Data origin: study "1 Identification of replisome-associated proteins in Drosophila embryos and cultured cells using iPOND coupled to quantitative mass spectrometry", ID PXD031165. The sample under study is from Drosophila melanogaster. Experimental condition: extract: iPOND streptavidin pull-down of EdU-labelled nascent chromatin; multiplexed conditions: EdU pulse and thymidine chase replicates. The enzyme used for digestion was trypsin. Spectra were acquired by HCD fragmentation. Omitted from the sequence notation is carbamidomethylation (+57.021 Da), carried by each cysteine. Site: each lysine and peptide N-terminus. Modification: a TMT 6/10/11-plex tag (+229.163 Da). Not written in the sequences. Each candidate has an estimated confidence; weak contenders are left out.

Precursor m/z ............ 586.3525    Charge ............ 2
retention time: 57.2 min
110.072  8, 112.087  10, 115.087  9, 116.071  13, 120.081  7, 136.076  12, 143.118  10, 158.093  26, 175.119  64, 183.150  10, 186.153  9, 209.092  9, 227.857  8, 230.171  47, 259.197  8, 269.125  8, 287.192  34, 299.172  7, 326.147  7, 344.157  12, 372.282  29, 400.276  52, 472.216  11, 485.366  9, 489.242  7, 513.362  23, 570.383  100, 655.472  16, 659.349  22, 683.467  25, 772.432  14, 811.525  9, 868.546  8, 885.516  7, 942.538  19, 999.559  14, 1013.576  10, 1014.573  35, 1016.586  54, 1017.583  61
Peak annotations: 112.087 is imm(R-NH3) | 158.093 is y1-NH3 | 175.119 is y1 | 230.171 is cleaved tag | 259.197 is a1 | 287.192 is b1 | 299.172 is int(GIQ) | 344.157 is y3-NH3 | 372.282 is a2 | 400.276 is b2 | 472.216 is y4-NH3 | 485.366 is a3 | 489.242 is y4 | 513.362 is b3 | 570.383 is b4 | 655.472 is a5 | 659.349 is y6 | 683.467 is b5 | 772.432 is y7 | 811.525 is b6 | 868.546 is b7 | 885.516 is y8
Call: GLIGIQGER
Assignment confidence: very strong, 99%
Calculated mass: 1170.6924 Da
Error: -1.6 ppm
Backbone bonds with an ion: 8 of 8
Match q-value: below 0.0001
Observed mass: 1170.690 Da
Order not fixed by the main ion series: none